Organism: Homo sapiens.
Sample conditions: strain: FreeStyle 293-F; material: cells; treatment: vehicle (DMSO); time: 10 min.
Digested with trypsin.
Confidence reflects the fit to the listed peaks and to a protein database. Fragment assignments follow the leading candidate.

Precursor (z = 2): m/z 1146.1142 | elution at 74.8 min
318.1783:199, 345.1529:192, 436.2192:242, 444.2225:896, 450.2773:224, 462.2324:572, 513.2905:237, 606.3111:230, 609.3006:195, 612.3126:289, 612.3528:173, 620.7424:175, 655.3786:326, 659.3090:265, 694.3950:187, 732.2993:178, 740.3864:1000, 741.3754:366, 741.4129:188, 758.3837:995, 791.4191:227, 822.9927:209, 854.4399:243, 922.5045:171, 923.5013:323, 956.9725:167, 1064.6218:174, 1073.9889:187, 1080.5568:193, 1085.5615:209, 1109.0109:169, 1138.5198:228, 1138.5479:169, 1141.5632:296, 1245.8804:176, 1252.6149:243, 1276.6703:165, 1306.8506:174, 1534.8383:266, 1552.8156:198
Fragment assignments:
318.1783: internal-FGI
345.1529: b3-H2O+
444.2225: b4-H2O+
462.2324: b4+
612.3126: b6-H2O+
740.3864: y6+
758.3837: b7+
1141.5632: b11+
Best hit: FQSVPAQPGQTSPLLQYFGIL (tentative)
Measured neutral mass: 2290.214 Da